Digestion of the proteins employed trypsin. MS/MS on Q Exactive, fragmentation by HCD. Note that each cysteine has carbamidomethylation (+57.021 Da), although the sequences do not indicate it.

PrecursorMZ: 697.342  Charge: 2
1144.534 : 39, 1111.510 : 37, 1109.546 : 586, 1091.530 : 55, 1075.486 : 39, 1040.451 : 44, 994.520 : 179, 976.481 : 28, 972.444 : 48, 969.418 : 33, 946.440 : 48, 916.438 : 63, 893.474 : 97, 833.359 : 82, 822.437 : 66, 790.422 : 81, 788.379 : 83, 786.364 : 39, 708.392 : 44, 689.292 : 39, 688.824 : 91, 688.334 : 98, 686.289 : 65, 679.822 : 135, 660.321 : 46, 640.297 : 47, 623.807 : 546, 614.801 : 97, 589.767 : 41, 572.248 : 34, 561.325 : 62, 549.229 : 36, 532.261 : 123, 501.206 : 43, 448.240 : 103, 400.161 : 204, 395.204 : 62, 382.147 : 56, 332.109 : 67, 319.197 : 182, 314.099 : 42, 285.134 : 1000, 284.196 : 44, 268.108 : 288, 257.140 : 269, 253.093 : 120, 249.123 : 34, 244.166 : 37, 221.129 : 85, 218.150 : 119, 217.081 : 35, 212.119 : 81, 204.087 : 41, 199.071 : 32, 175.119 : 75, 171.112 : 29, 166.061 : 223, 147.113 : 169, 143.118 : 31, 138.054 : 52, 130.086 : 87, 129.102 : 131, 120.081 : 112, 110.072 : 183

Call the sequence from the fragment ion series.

A neutral mass of 1392.669 Da follows from the precursor at m/z 697.342 with charge 2+.

Reading from the C-terminal end, the y series starts at water plus a proton (19.018):
y1 147.113: +128.095 = K
y2 218.150: +71.037 = A
y3 319.197: +101.047 = T
y4 448.240: +129.043 = E
y5 561.325: +113.085 = L/I
y6 708.392: +147.067 = F
y7 822.437: +114.045 = N
y8 893.474: +71.037 = A
y9 994.520: +101.046 = T
y10 1109.546: +115.026 = D
The gap from the last y ion to the whole peptide (MH+) is 284.13, which corresponds to a gap (could be F + H, in either order)

b ladder, read from the N-terminal end, beginning with a proton (1.007):
b2 285.134: +284.127 = a gap (could be F + H, in either order)
b3 400.161: +115.027 = D
b4 501.206: +101.045 = T
b5 572.248: +71.042 = A
b6 686.289: +114.041 = N
b7 833.359: +147.070 = F
b8 946.440: +113.081 = L/I
b9 1075.486: +129.046 = E
Step from the final b ion to the whole peptide (MH+ - H2O): 300.18 = a stretch that the mass alone does not identify

Combined: [284.127 Da]DTANFLETAK. These steps give only the mass of each gap. L = Leu or Ile.

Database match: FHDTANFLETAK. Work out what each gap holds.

The gap of 284.127 is FH, calculated 284.127.
The whole peptide comes to 1392.667 Da, against 1392.669 measured.

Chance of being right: 0.99
Fragment ions:
m/z 285.134: b2
m/z 1109.546: y10
m/z 623.807: y11++
m/z 257.140: a2
m/z 400.161: b3
m/z 110.072: imm(H)
m/z 319.197: y3
m/z 994.520: y9
m/z 147.113: y1
m/z 129.102: y1-H2O
m/z 253.093: HD internal
m/z 218.150: y2
m/z 120.081: imm(F)
m/z 448.240: y4
m/z 688.334: prec-H2O++
m/z 893.474: y8
m/z 614.801: y11-H2O++
m/z 688.824: prec-NH3++
m/z 130.086: y1-NH3
m/z 833.359: b7
m/z 822.437: y7
m/z 686.289: b6
m/z 561.325: y5
m/z 382.147: b3-H2O
m/z 1091.530: y10-H2O
m/z 946.440: b8
m/z 708.392: y6
m/z 501.206: b4
m/z 1075.486: b9
m/z 217.081: DT internal
m/z 572.248: b5
m/z 199.071: DT-H2O internal